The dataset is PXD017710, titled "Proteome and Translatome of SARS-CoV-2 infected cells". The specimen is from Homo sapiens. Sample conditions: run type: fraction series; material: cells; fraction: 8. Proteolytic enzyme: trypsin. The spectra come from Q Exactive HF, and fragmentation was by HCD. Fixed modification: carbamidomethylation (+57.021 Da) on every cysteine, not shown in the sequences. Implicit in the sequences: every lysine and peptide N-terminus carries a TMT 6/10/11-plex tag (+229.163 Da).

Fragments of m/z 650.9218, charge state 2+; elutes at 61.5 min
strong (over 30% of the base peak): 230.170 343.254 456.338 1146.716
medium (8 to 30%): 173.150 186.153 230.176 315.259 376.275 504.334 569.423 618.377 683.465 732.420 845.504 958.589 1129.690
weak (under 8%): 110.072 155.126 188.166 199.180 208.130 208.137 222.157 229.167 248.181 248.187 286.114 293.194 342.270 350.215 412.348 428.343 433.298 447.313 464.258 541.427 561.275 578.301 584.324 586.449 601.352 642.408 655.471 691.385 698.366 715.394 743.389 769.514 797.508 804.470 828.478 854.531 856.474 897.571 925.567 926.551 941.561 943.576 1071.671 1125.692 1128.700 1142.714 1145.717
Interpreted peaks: y1+ +K (376.275); y2+ +A (447.313); y3+ +G (504.334); y4+ +N (618.377); y5+ +N (732.420); y6+ +L (845.504); y7+ +L (958.589); b1+ +L (343.254); b2+ +L (456.338); b3+ +L (569.423); b4+ +N (683.465); b5+ +N (797.508); b6+ +G (854.531); b7+ +A (925.567); y4-NH3+ (601.352); y5-NH3+ (715.394); y6-NH3+ (828.478); y7-NH3+ (941.561); a1+ (315.259); a2+ (428.343); a3+ (541.427); a4+ (655.471); a5+ (769.514); a7+ (897.571); precursor-NH3++ (642.408); internal-NNG (286.114); whole tag (230.170)
What it could be: {"LLLNNGAK": "secure, 99%"}
Monoisotopic mass: 1299.8280 Da | Protein match: Aldo-keto reductase family 1 member B1 (AKR1B1, P15121) | Protein positions: 5-12 | Taxon: Homo sapiens